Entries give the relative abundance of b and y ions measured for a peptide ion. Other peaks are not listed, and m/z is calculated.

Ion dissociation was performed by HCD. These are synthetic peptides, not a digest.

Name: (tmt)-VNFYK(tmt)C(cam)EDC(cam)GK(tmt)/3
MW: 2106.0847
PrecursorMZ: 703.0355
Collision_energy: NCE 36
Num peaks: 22
329.239 50 b1+
376.276 38 y1+
433.297 25 y2+
443.282 36 b2+
555.839 19 b5++
590.350 26 b3+
593.328 100 y3+
635.855 8 b6++
677.847 21 y7++
700.376 19 b7++
708.355 36 y4+
753.413 14 b4+
757.889 88 b8++
759.378 27 y8++
832.912 25 y9++
837.397 21 y5+
837.905 12 b9++
866.415 5 b10++
889.934 74 y10++
997.428 42 y6+
1354.686 5 y7+
1514.771 5 b8+

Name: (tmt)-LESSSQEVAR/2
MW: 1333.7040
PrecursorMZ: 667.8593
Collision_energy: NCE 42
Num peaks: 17
175.119 100 y1+
246.156 17 y2+
343.254 34 b1+
345.224 39 y3+
472.297 39 b2+
474.267 8 y4+
559.329 22 b3+
602.326 5 y5+
646.361 33 b4+
689.358 10 y6+
733.393 26 b5+
776.390 8 y7+
861.452 37 b6+
863.422 37 y8+
990.494 44 b7+
992.464 28 y9+
1089.562 7 b8+

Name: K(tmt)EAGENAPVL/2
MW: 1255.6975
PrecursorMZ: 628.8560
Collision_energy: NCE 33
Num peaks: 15
132.102 1 y1+
231.170 8 y2+
328.223 84 y3+
372.708 2 b5++
399.260 7 y4+
429.730 10 b6++
465.248 49 b7++
487.308 14 b2+
513.775 7 b8++
558.345 9 b3+
563.309 2 b9++
615.366 5 b4+
744.409 17 b5+
858.452 30 b6+
929.489 100 b7+

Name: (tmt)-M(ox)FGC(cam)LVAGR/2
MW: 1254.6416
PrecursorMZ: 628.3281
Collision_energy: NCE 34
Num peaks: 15
175.119 100 y1+
232.140 19 y2+
303.178 20 y3+
377.206 36 b1+
402.246 15 y4+
515.330 12 y5+
524.274 8 b2+
581.295 8 b3+
675.361 8 y6+
732.382 50 y7+
741.326 27 b4+
854.410 33 b5+
879.451 82 y8+
953.479 20 b6+
1024.516 11 b7+

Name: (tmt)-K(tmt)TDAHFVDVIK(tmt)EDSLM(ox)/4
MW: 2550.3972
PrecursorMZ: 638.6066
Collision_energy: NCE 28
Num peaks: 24
166.053 77 y1+
279.137 22 y2+
337.871 14 b5+++
366.169 5 y3+
386.894 19 b6+++
402.255 25 b3++
419.917 14 b7+++
437.774 10 b4++
458.259 100 b8+++
491.282 27 b9+++
506.303 66 b5++
579.837 34 b6++
629.371 24 b7++
648.062 75 b11+++
686.885 60 b8++
691.077 30 b12+++
729.419 68 b13+++
736.419 31 b9++
758.430 92 b14+++
792.961 7 b10++
796.124 35 b15+++
803.503 7 b3+
967.497 10 y6+
1080.581 6 y7+

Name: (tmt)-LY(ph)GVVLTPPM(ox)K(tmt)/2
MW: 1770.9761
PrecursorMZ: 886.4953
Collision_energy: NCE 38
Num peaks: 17
343.254 57 b1+
376.276 41 y1+
523.311 3 y2+
586.284 27 b2+
620.364 13 y3+
643.305 36 b3+
715.372 13 y10++
717.417 82 y4+
742.374 92 b4+
818.464 19 y5+
841.442 100 b5+
931.548 9 y6+
954.526 68 b6+
1030.617 4 y7+
1055.574 15 b7+
1152.627 2 b8+
1186.707 2 y9+

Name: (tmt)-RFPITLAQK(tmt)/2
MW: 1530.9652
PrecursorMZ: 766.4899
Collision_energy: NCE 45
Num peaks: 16
376.276 98 y1+
386.271 100 b1+
500.324 4 y7++
504.334 37 y2+
533.340 9 b2+
575.371 39 y3+
630.393 4 b3+
688.456 22 y4+
743.477 5 b4+
789.503 22 y5+
844.524 6 b5+
957.608 8 b6+
999.640 24 y7+
1028.645 11 b7+
1146.708 9 y8+
1156.704 7 b8+

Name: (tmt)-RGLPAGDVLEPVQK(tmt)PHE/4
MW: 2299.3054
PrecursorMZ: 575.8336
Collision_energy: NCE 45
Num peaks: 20
222.150 1 b2++
278.692 1 b3++
285.119 17 y2+
327.218 2 b4++
362.737 2 b5++
382.172 8 y3+
391.248 2 b6++
448.761 100 b7++
498.295 22 b8++
532.309 1 y7++
554.837 10 b9++
556.377 2 b3+
619.359 8 b10++
739.430 3 y4+
867.489 1 y5+
896.515 23 b7+
995.584 6 b8+
1063.610 1 y7+
1108.668 1 b9+
1237.710 1 b10+

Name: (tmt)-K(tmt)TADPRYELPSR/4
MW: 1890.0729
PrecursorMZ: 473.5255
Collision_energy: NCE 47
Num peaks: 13
175.119 66 y1+
262.151 5 y2+
294.218 9 b1++
344.742 17 b2++
359.204 26 y3+
380.260 20 b3++
437.774 100 b4++
460.751 5 y7++
472.288 33 y4+
509.277 47 y8++
587.428 1 b1+
601.330 10 y5+
764.394 23 y6+

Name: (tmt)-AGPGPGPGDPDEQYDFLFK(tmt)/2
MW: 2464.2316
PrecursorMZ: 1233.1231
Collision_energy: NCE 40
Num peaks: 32
301.207 40 b1+
358.229 57 b2+
376.276 59 y1+
455.282 9 b3+
512.303 57 b4+
523.344 58 y2+
609.356 5 b5+
636.428 28 y3+
666.377 33 b6+
763.430 1 b7+
783.497 51 y4+
820.451 8 b8+
898.524 19 y5+
900.438 2 y13++
935.478 100 b9+
977.475 2 y15++
1032.531 1 b10+
1054.512 1 y17++
1061.587 17 y6+
1147.558 17 b11+
1189.646 8 y7+
1276.601 7 b12+
1318.688 12 y8+
1404.659 4 b13+
1433.715 3 y9+
1530.768 39 y10+
1567.723 1 b14+
1645.795 2 y11+
1682.750 6 b15+
1702.816 2 y12+
1799.869 2 y13+
1953.943 1 y15+

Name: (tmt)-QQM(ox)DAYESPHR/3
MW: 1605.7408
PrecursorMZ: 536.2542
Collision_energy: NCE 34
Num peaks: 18
175.119 27 y1+
205.119 12 y3++
248.635 9 y4++
312.178 6 y2+
358.229 20 b1+
394.688 15 y6++
409.231 40 y3+
430.206 4 y7++
486.287 59 b2+
496.263 80 y4+
625.305 100 y5+
633.323 6 b3+
748.350 59 b4+
788.369 97 y6+
819.387 61 b5+
859.406 13 y7+
974.433 12 y8+
982.450 6 b6+

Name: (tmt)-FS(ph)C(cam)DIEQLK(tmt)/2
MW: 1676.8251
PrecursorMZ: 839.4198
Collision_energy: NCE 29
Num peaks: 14
376.276 100 y1+
377.239 46 b1+
489.360 38 y2+
544.237 18 b2+
617.418 46 y3+
746.461 53 y4+
819.295 30 b4+
859.545 64 y5+
932.379 10 b5+
974.572 11 y6+
1061.421 9 b6+
1134.603 32 y7+
1189.480 6 b7+
1302.564 8 b8+